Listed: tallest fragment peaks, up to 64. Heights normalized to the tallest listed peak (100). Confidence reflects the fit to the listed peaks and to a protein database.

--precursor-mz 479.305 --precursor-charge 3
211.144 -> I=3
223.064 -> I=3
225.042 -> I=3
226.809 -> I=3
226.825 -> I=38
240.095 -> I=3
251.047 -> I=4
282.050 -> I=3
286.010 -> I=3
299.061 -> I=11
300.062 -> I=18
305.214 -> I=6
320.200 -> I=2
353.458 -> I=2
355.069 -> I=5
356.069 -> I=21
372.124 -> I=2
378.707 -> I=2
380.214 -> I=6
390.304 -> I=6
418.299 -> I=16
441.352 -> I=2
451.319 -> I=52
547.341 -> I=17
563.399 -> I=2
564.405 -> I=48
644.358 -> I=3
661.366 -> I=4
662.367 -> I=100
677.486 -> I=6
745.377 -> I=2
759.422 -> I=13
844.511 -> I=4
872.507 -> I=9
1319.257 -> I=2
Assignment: (+304.21)-IEDPLLK(+304.21), confident
Modifications: a TMTpro tag on the N-terminus and a TMTpro tag on K7
Chemical formula: C54[13C]14H116N10[15N]4O18
Monoisotopic mass: 1434.8943 Da
Intensity explained: 67%
Neutral mass: 1434.893 Da
Order not fixed by the main ion series: none
Annotated peaks: 451.319 y1, 564.405 y2, 677.486 y3, 418.299 b1, 547.341 b2, 662.367 b3, 759.422 b4, 872.507 b5, 644.358 b3-H2O, 390.304 a1, 844.511 a5, 211.144 internal PL, 305.214 intact tag

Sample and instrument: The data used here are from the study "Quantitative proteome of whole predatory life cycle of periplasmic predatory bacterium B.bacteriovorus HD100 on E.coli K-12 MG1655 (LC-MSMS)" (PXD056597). The sample under study is from Bdellovibrio bacteriovorus HD100. Sample conditions: strain: HD100 and K-12 MG1655; material: cell pellet; genotype: wild type; medium: Ca/HEPES buffer. Digest: trypsin. The mass spectrometer was Orbitrap Fusion Lumos.